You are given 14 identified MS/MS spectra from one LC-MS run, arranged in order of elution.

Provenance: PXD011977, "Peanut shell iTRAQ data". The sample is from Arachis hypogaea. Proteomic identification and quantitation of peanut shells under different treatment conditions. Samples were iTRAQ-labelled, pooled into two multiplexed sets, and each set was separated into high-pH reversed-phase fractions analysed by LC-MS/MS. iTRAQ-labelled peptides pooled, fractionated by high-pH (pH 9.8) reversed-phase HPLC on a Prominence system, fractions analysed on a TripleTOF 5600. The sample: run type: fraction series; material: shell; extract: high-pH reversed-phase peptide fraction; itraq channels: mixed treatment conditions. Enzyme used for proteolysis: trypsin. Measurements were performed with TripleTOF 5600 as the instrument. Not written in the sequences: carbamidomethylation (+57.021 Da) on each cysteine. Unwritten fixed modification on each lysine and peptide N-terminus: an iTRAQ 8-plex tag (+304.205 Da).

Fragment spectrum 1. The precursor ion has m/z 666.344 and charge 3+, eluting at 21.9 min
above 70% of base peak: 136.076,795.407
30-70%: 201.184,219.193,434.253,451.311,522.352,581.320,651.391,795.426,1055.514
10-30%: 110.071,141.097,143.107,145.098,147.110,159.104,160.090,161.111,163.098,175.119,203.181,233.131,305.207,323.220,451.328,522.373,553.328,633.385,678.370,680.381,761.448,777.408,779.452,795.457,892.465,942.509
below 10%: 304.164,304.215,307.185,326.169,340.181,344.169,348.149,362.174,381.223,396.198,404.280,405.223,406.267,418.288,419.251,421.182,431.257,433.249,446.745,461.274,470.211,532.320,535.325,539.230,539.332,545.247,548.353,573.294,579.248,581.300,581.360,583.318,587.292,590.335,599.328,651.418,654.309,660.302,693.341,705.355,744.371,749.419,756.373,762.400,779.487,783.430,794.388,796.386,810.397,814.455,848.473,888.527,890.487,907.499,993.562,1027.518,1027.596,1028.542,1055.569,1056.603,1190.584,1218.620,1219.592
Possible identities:
1. EFVDPYYQEAK, probability 99%
Modified residues: only the fixed ones; Elemental formula: C79[13C]14H137N19[15N]2O27; Order not shown by the fragments: none
Peak assignments: 136.076: imm. Y, 434.253: b1, 795.426: b4, 451.311: y1, 522.352: y2, 1055.514: b6, 651.391: y3, 581.320: b2, 680.381: b3, 892.465: b5, 553.328: a2, 761.448: y4-H2O, 633.385: y3-H2O, 779.452: y4, 942.509: y5, 777.408: b4-H2O, 406.267: a1, 381.223: y4-H2O 2+

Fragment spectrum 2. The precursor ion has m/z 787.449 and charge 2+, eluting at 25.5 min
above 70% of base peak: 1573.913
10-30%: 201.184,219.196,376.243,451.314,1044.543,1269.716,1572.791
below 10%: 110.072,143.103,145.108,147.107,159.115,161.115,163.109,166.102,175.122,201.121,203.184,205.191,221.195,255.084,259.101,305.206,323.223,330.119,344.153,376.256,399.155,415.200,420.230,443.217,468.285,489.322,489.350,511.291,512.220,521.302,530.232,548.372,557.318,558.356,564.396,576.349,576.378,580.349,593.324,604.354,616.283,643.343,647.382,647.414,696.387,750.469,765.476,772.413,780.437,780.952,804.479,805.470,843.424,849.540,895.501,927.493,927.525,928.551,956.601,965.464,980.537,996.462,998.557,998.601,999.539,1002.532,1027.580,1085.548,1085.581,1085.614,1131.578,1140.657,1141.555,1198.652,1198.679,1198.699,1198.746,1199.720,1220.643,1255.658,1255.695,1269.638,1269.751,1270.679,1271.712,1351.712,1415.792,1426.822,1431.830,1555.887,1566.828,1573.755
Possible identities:
1. ALSAPVLSAVGER, probability 90%
Modified residues: only the fixed ones; Elemental formula: C62[13C]7H120N19[15N]O21; Order not shown by the fragments: P5-L7, S8-E12
Peak assignments: 1573.913: prec, 376.256: b1, 175.122: y1, 1085.581: y11, 927.525: y9, 1198.679: y12, 647.414: b4, 443.217: y4-NH3, 548.372: a3, 998.557: y10, 956.601: b7, 558.356: b3-H2O, 980.537: y10-H2O, 344.153: y3-NH3

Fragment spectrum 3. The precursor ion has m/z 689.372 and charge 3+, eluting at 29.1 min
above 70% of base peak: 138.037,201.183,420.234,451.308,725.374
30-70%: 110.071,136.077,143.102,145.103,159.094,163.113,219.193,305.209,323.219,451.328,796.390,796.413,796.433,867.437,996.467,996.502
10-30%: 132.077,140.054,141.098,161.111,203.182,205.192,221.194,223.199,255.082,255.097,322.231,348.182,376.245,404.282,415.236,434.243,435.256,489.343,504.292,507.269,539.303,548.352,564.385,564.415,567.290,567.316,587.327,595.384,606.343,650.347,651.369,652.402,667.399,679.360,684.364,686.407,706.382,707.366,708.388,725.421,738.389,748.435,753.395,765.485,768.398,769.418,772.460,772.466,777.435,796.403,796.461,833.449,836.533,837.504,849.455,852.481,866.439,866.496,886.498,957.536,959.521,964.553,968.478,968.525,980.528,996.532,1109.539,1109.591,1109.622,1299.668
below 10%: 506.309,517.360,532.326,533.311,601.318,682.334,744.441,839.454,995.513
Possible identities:
1. AYTPVCIANHIHLPR, probability 90%
Modified residues: only the fixed ones; Elemental formula: C86[13C]7H148N27[15N]O23S; Protein: CCR4-NOT transcription complex subunit (Ahy_B06g084312, A0A444YRK7); Order not shown by the fragments: T3-C6, H10-R15
Peak assignments: 996.502: b6, 136.077: imm. Y, 305.209: intact tag, 110.071: imm. H, 376.245: b1, 886.498: y7, 1109.591: b7, 957.536: y8, 772.460: y6, 707.366: b10-H2O 2+, 539.303: b2

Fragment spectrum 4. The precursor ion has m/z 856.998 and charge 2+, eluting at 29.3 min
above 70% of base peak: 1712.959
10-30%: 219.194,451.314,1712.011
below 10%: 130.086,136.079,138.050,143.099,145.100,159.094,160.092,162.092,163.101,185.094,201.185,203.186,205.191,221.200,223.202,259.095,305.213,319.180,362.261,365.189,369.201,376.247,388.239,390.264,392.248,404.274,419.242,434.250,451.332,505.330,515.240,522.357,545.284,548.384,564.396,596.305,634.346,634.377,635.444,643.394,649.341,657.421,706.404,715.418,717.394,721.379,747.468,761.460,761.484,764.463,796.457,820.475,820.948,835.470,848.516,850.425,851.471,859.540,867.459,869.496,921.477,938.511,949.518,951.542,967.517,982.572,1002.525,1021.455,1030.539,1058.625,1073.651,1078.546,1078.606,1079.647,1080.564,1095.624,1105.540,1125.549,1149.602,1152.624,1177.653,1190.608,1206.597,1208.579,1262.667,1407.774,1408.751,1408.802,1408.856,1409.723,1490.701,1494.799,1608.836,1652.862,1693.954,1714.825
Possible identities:
1. SLESEVEALK, probability 90%
Modified residues: only the fixed ones; Elemental formula: C61[13C]14H129N17[15N]2O25; Order not shown by the fragments: S4-V6
Peak assignments: 451.314: y1, 1262.667: b9, 1078.546: b7, 747.468: y4-NH3, 392.248: b1, 305.213: intact tag, 949.518: b6, 1149.602: b8, 634.377: b3, 505.330: b2, 564.396: y2, 635.444: y3

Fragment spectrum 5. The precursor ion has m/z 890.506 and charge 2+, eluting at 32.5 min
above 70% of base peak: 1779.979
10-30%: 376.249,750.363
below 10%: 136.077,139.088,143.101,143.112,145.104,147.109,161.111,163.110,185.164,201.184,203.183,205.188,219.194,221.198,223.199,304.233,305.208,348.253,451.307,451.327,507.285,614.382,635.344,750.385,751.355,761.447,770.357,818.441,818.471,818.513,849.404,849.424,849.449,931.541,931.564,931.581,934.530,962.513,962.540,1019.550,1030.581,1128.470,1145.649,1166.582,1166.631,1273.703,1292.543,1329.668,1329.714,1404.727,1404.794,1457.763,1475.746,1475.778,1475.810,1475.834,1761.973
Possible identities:
1. AMQDVIGFYK, probability 99%
Modified residues: only the fixed ones; Elemental formula: C68[13C]14H130N18[15N]2O21S; Order not shown by the fragments: none
Peak assignments: 1779.979: prec, 376.249: b1, 750.385: b4, 849.449: b5, 507.285: b2, 818.471: y4, 1019.550: b7, 635.344: b3, 614.382: y2, 451.327: y1, 962.540: b6, 1166.631: b8, 1145.649: y7, 1329.668: b9, 1273.703: y8, 136.077: imm. Y, 761.447: y3, 348.253: a1, 1404.727: y9, 931.564: y5, 934.530: a6

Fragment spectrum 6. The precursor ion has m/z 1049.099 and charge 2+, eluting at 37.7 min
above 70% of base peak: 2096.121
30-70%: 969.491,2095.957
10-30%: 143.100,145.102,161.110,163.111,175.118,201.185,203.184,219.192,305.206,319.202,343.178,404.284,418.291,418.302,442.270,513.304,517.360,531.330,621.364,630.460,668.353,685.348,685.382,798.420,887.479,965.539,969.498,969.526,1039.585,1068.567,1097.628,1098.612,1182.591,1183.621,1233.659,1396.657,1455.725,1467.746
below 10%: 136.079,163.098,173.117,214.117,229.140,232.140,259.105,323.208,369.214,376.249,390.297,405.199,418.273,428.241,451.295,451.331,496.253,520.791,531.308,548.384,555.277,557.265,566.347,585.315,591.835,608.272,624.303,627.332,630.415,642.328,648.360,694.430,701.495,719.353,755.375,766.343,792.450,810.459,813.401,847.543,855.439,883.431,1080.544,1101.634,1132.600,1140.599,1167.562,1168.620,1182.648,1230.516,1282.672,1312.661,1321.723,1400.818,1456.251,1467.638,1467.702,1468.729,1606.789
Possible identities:
1. IVIANDSDLVSAVSYAR, probability 90%
Modified residues: only the fixed ones; Elemental formula: C85[13C]7H153N24[15N]O30; Order not shown by the fragments: N5-D8, L9-V13, S14-A16
Peak assignments: 175.118: y1, 517.360: b2, 965.539: y9, 418.302: b1, 1396.657: y13, 630.460: b3, 496.253: y4, 1467.702: y14, 701.495: b4, 136.079: imm. Y, 1132.600: b8, 390.297: a1

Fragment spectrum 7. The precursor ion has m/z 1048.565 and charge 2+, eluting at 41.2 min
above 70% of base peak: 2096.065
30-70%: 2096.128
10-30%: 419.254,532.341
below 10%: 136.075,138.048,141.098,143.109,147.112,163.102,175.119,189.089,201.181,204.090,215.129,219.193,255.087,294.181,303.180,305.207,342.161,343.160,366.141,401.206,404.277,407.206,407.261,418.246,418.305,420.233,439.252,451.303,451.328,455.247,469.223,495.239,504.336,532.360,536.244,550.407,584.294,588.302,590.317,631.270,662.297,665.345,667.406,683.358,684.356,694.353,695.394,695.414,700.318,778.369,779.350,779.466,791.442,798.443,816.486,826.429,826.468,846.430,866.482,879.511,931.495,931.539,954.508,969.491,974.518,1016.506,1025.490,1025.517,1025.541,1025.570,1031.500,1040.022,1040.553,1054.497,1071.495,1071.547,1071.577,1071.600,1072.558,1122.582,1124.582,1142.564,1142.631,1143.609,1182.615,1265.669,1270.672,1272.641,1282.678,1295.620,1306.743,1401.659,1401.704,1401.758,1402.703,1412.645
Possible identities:
1. NLYMQAPPVLEEMTR, probability 99%
Modified residues: only the fixed ones; Elemental formula: C85[13C]7H150N23[15N]O27S2; Order not shown by the fragments: P8-V9, L10-E11, M13-T14
Peak assignments: 2096.065: prec, 419.254: b1, 532.341: b2, 1025.541: b6, 1040.022: prec-NH3 2+, 954.508: b5, 175.119: y1, 826.429: b4, 536.244: y4, 695.394: b3, 1071.547: y9, 504.336: a2, 665.345: internal PPVLEE, 667.406: a3, 798.443: a4, 1401.704: y12, 407.206: y3, 778.369: y6, 1124.582: y10-H2O, 439.252: internal PVLE, 136.075: imm. Y, 294.181: internal PPV, 1122.582: b7, 407.261: internal PPVL

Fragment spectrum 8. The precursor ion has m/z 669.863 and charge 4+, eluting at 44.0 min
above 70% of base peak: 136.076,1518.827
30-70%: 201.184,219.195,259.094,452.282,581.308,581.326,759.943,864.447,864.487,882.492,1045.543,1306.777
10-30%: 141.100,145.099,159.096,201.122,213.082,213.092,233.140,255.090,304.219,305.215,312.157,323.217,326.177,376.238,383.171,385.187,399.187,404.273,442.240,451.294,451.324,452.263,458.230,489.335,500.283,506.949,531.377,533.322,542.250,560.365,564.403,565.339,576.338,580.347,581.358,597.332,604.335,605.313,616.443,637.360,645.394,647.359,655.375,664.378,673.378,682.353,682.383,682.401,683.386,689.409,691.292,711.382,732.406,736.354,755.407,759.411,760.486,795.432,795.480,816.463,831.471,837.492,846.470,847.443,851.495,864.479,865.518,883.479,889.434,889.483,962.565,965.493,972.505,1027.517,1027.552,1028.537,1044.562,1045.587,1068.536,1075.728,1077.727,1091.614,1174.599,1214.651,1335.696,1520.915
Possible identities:
1. FETLSYLPDLTDEQLRK, probability 99%
Modified residues: only the fixed ones; Elemental formula: C107[13C]14H194N28[15N]2O37; Protein: Ribulose bisphosphate carboxylase small subunit (rbcS, A0A075M506); Order not shown by the fragments: L4-S5, P8-D9, T11-L15
Peak assignments: 1518.827: y10, 136.076: imm. Y, 581.326: b2, 1306.777: y8, 1045.543: b6, 452.282: b1, 882.492: b5, 451.324: y1, 305.215: intact tag, 889.483: y12-NH3 2+, 1027.552: b6-H2O, 816.463: y11 2+, 597.332: y7 2+, 864.479: b5-H2O, 682.383: b3, 506.949: y10 3+, 304.219: y2 2+, 542.250: internal PDLTD

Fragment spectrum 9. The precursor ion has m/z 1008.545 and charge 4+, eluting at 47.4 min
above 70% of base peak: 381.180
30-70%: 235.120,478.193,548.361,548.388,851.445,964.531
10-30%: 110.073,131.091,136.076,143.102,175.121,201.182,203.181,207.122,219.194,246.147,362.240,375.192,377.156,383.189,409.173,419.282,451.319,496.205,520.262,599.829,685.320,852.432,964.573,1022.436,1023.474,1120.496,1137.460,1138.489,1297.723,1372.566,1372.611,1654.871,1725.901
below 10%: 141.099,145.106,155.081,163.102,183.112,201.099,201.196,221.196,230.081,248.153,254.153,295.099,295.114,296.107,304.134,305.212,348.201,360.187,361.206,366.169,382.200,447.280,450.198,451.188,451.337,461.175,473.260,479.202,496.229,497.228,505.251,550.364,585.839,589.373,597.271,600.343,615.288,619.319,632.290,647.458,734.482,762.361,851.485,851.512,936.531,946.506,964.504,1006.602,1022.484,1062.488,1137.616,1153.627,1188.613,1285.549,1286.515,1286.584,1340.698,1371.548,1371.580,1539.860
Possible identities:
1. GINFDLPHVIEDAPSYPGVEHVGGDMFVSVPK, probability 90%
Modified residues: only the fixed ones; Elemental formula: C170[13C]14H280N44[15N]2O53S; Order not shown by the fragments: I2-N3, F4-D5, P7-H8, I10-E11, P14-V22, G23-V28, S29-V30
Peak assignments: 851.445: b5, 548.361: y2, 964.531: b6, 599.829: b8 2+, 1654.871: b12, 110.073: imm. H, 1297.723: b9, 451.319: y1, 1725.901: b13, 136.076: imm. Y, 362.240: b1, 383.189: internal PGVE, 305.212: intact tag, 619.319: internal PGVEHV, 1340.698: y10, 734.482: y4, 589.373: b3, 1539.860: b11, 946.506: b15-H2O 2+, 348.201: internal LPH

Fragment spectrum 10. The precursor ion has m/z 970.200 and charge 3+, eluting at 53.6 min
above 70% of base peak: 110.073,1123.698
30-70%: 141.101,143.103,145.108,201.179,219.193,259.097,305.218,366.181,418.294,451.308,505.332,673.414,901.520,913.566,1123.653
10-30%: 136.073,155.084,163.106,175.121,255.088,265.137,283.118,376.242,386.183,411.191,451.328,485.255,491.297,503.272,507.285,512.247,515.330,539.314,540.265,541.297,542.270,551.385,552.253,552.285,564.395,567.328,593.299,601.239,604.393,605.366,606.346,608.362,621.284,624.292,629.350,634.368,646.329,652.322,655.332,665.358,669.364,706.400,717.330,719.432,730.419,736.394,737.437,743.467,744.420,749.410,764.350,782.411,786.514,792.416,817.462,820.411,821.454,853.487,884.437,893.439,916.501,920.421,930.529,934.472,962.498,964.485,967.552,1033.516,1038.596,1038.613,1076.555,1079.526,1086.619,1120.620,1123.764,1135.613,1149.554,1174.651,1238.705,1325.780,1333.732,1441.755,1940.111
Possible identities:
1. ISPAIDHLDAMDSDPLGLGLAVVER, probability 90%
Modified residues: only the fixed ones; Elemental formula: C120[13C]7H210N33[15N]O41S; Protein: NADH:flavin oxidoreductase/NADH oxidase N-terminal domain-containing protein (Ahy_Scaffold9g108598, A0A444WMX5); Order not shown by the fragments: P3-A4, L8-A10, M11-D12, P15-E24
Peak assignments: 1123.698: y11, 110.073: imm. H, 418.294: b1, 505.332: b2, 673.414: b4, 366.181: internal IDH, 901.520: b6, 175.121: y1, 792.416: b12 2+, 1038.596: b7, 567.328: b8-H2O 2+, 786.514: b5, 893.439: b14 2+, 1238.705: y12, 669.364: b10 2+, 884.437: b14-H2O 2+

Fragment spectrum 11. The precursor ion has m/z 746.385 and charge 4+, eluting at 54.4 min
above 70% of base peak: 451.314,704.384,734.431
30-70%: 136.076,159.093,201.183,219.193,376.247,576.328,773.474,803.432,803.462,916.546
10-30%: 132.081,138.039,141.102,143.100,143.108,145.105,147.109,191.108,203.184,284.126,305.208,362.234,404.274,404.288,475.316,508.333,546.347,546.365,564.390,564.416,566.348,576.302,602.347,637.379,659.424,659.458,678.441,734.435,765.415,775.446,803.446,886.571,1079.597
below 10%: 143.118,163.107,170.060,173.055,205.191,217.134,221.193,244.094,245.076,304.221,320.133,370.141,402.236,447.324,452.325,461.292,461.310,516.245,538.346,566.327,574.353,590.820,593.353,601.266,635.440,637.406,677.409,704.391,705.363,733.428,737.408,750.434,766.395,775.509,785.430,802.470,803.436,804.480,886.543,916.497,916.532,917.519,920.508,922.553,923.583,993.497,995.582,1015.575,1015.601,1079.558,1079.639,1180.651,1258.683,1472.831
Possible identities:
1. VGDQVLYTSSFFGDELWPADK, probability 99%
Modified residues: only the fixed ones; Elemental formula: C124[13C]14H204N30[15N]2O41; Order not shown by the fragments: S9-L16
Peak assignments: 451.314: y1, 159.093: imm. W, 136.076: imm. Y, 916.546: b6, 803.462: b5, 576.328: b3, 404.274: b1, 734.435: y4, 637.379: y3, 566.348: y2, 1079.597: b7, 284.126: internal PAD, 461.310: b2, 1015.575: y6-H2O, 920.508: y5, 1180.651: b8, 704.391: b4

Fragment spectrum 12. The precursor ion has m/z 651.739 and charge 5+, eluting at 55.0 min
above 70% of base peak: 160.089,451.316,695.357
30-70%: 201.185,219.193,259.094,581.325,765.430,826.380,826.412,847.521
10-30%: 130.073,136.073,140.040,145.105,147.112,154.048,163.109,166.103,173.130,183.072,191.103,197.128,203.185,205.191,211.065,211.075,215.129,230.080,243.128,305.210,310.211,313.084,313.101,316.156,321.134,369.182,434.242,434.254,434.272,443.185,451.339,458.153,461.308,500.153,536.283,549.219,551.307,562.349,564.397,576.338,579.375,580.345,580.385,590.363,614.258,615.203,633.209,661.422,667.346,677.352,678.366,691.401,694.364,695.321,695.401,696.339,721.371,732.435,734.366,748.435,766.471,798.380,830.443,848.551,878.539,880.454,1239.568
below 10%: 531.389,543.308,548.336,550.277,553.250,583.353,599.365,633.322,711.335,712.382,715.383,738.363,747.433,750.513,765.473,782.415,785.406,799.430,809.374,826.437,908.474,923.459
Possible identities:
1. EFNMIDGGAAAGNPVLVSLSELGQEK, probability 90%
Modified residues: only the fixed ones; Elemental formula: C128[13C]14H232N36[15N]2O46S; Protein: Patatin (Ahy_Scaffold1g107416, A0A444WVN5); Order not shown by the fragments: I5-E21, G23-E25
Peak assignments: 695.357: b3, 451.316: y1, 765.430: y4, 581.325: b2, 826.412: b4, 434.254: b1, 305.210: intact tag, 562.349: y2-H2O, 310.211: internal PVL, 691.401: y3-NH3, 677.352: b3-H2O, 878.539: y5, 747.433: y4-H2O, 809.374: b4-NH3

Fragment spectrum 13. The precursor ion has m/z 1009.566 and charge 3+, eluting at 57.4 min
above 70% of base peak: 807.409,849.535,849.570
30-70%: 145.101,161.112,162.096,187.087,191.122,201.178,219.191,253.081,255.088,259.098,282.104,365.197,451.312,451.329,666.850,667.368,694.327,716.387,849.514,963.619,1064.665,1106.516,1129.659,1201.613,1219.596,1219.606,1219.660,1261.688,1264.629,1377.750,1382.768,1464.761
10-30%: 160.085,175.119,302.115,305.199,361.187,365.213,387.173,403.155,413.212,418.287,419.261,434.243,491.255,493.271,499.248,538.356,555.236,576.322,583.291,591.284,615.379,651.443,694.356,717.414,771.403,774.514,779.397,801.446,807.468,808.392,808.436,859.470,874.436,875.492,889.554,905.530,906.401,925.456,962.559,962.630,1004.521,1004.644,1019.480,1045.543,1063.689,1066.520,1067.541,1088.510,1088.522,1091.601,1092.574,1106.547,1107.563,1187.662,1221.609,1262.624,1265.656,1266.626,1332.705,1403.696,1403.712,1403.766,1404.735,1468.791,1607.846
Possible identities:
1. EMELPDSILALEGNFTLPTSLK, probability 90%
Modified residues: only the fixed ones; Elemental formula: C122[13C]14H224N30[15N]2O42S; Order not shown by the fragments: E1-E3, P5-S7, L11-T16, P18-T19, S20-L21
Peak assignments: 849.535: y5, 807.409: b4, 1201.613: b8-H2O, 451.312: y1, 694.327: b3, 1219.606: b8, 1088.522: b7-H2O, 1332.705: b9, 651.443: y3, 1403.766: b10, 1106.547: b7, 962.630: y6

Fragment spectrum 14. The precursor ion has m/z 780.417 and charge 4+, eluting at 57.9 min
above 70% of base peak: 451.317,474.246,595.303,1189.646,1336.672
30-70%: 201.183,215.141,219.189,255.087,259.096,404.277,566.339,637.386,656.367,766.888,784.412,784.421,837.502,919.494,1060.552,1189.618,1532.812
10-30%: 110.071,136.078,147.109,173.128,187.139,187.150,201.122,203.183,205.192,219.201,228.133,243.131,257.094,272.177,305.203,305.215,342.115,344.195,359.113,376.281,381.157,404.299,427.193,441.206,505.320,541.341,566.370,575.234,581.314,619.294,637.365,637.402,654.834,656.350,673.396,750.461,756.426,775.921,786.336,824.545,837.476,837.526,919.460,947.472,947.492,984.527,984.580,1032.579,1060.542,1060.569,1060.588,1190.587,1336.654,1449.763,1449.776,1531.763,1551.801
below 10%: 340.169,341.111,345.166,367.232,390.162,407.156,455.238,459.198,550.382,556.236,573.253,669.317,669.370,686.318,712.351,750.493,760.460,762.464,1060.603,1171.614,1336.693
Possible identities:
1. VHDQYLEFITLEDNLFSLADK, probability 99%
Modified residues: only the fixed ones; Elemental formula: C129[13C]14H220N32[15N]2O43; Order not shown by the fragments: L11-L15
Peak assignments: 451.317: y1, 595.303: b7 2+, 474.246: b5 2+, 784.421: b4, 1532.812: b10-H2O, 656.367: b3, 637.386: y3, 566.339: y2, 404.277: b1, 1189.618: b7, 837.502: y5, 919.494: a5, 1032.579: a6, 541.341: b2, 984.580: y6, 136.078: imm. Y, 947.492: b5, 1060.569: b6, 756.426: a4, 1449.763: b9, 110.071: imm. H, 750.461: y4, 775.921: b10 2+, 305.215: intact tag, 1551.801: y11-NH3, 376.281: a1, 407.156: internal DQY, 1336.693: b8, 1171.614: b7-H2O